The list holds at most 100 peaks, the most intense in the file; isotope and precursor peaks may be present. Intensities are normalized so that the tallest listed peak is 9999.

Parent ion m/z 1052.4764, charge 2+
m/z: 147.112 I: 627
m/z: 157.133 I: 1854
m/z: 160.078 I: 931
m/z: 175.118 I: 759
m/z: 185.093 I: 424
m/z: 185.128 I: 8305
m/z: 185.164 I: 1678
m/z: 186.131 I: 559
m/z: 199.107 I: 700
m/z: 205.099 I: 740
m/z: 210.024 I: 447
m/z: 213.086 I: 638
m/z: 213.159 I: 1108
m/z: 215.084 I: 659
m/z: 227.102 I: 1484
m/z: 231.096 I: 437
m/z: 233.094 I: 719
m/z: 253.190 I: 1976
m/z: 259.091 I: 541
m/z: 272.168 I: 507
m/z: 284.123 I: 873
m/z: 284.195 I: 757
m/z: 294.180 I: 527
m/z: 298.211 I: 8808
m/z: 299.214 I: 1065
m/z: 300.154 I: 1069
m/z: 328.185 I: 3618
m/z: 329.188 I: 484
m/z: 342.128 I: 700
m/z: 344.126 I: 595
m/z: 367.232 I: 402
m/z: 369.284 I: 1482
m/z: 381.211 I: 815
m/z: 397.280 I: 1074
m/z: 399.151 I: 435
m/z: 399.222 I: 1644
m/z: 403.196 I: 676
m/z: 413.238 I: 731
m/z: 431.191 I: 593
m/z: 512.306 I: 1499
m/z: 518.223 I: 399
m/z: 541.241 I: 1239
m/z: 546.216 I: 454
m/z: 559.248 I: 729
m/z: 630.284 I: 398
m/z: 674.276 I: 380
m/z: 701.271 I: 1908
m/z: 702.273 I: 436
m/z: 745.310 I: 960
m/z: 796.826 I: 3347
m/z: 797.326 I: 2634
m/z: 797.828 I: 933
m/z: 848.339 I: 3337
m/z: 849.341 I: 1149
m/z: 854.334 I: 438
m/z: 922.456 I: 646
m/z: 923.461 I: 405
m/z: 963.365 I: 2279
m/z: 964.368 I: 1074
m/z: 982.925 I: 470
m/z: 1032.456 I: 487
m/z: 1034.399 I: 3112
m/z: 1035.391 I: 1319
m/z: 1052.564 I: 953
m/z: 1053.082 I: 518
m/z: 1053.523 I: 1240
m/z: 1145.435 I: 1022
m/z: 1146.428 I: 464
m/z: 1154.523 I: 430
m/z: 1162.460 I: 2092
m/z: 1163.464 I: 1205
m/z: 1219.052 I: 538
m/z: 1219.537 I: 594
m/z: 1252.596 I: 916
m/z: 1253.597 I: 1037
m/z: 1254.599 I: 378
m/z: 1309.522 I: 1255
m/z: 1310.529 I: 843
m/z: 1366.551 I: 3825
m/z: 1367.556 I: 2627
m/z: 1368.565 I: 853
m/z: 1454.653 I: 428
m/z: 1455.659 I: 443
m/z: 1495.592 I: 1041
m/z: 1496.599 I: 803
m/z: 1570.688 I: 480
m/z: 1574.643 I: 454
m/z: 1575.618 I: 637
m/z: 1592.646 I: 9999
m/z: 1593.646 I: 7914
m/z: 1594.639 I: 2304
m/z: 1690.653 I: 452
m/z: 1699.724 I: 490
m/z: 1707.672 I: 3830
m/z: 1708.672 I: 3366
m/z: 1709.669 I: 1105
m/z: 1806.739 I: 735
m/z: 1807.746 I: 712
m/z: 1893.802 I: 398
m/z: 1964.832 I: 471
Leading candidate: LALVDPEGFQADFC[Carbamidomethyl]C[Carbamidomethyl]SFK
Match probability: 99%
Other possibilities: none found
PTMs: carbamidomethylation on C14 and carbamidomethylation on C15
Molecular formula: C94H138N22O29S2
Calculated monoisotopic mass: 2102.9441 Da
Mass error: -2.8 ppm
Matched intensity: 83%
Bond coverage: 16 of 17
Protein match: BRD4-interacting chromatin-remodeling complex-associated protein-like (Bicral, Q8CHH5)
Location: 809-826
Organism: Mus musculus
Precursor neutral mass: 2102.938 Da
Matched peaks: y_1 (147.112), a_2 (157.133), internal DP-CO (185.093), b_2 (185.128), internal LV-CO (185.164), b_2 M+1 (186.131), internal PE-CO (199.107), internal GF (205.099), internal DP (213.086), internal LV (213.159), internal PE (227.102), internal PEG (284.123), internal ALV (284.195), y_2 (294.180), b_3 (298.211), b_3 M+1 (299.214), internal LVD (328.185), internal LVD M+1 (329.188), internal DPE (342.128), a_4 (369.284), y_3 (381.211), b_4 (397.280), internal DPEG (399.151), internal ALVD (399.222), internal PEGF (431.191), b_5 (512.306), y_4 (541.241), internal PEGFQ (559.248), internal PEGFQA (630.284), y_5 (701.271), y_5 M+1 (702.273), y_13++ (796.826), y_13++ M+1 (797.326), y_13++ M+2 (797.828), y_6 (848.339), y_6 M+1 (849.341), y_14++ (854.334), y_7 (963.365), y_7 M+1 (964.368), y_8 (1034.399), y_8 M+1 (1035.391), y_9-NH3 (1145.435), y_9-NH3 M+1 (1146.428), y_9 (1162.460), y_9 M+1 (1163.464), y_10 (1309.522), y_10 M+1 (1310.529), y_11 (1366.551), y_11 M+1 (1367.556), y_11 M+2 (1368.565), y_12 (1495.592), y_12 M+1 (1496.599), y_13-H2O (1574.643), y_13-NH3 (1575.618), y_13 (1592.646), y_13 M+1 (1593.646), y_13 M+2 (1594.639), y_14-NH3 (1690.653), y_14 (1707.672), y_14 M+1 (1708.672), y_14 M+2 (1709.669), y_15 (1806.739), y_15 M+1 (1807.746)

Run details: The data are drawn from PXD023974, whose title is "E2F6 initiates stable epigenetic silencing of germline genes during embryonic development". This one is from Mus musculus. The sample: strain: E14TG2a embryonic stem cells; material: nuclear extract; genotype: control (no tagged E2F6); treatment: anti-HA immunoprecipitation. The instrument in this experiment was Q Exactive Plus.